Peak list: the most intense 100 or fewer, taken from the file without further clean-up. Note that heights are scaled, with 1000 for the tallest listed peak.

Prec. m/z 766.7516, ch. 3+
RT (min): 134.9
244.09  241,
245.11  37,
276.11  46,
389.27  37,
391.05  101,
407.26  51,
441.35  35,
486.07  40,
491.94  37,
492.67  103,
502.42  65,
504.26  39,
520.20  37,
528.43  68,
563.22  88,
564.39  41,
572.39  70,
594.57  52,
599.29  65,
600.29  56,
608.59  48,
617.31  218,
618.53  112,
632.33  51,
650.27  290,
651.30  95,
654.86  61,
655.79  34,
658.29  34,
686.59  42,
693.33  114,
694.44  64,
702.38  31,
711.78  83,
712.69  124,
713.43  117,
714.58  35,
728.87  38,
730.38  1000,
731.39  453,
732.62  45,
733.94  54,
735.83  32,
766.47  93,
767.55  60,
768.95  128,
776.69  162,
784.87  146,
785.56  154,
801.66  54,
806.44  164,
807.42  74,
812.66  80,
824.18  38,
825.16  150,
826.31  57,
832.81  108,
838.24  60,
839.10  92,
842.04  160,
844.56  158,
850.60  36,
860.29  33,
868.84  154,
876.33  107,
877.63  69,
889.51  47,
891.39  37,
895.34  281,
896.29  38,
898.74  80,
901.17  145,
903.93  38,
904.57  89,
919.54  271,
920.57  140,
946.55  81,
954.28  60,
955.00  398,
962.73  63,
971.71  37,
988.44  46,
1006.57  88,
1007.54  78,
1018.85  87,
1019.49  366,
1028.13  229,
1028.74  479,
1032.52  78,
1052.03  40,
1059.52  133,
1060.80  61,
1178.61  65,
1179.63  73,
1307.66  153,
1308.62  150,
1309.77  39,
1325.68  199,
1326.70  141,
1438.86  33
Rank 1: DIFQLLPPTAQVVLLSATM[+15.9949]PQ (fairly confident, 90%)
Modifications: oxidation on M19
Elemental formula: C105H172N24O31S
Theoretical neutral mass: 2297.2341 Da
Precursor mass error: -0.5 ppm
Explained intensity: 39%
Bond coverage: 8 of 20
Protein: ATP-dependent RNA helicase eIF4A (tif1, P47943)
Position in protein: 184-204
Residues the ladder does not order: D1-Q4, P7-V13, A17-T18, P20-Q21
Peaks accounted for: [(730.38, "b6"), (731.39, "b6 iso1"), (955.00, "b18(2+)"), (1019.49, "b19-H2O(2+)"), (650.27, "y6"), (244.09, "y2"), (1028.13, "b19(2+)"), (617.31, "b5"), (868.84, "b16(2+)"), (825.16, "b15(2+)"), (713.43, "b6-NH3"), (876.33, "y8"), (391.05, "y3"), (651.30, "y6 iso1"), (563.22, "y5"), (711.78, "b13(2+)"), (599.29, "b5-H2O"), (632.33, "y6-H2O"), (564.39, "y5 iso1"), (504.26, "b4"), (714.58, "b6-NH3 iso1")]

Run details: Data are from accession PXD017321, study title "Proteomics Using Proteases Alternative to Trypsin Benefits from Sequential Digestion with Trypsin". Species of origin: Schizosaccharomyces pombe OY26. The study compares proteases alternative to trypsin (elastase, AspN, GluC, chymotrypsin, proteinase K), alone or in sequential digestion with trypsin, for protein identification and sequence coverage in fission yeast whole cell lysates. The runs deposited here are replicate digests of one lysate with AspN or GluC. The digest was prepared with Asp-N. Instrument: LTQ Orbitrap Elite, CID. Fragments were measured at unit resolution, so match them within 0.5 m/z.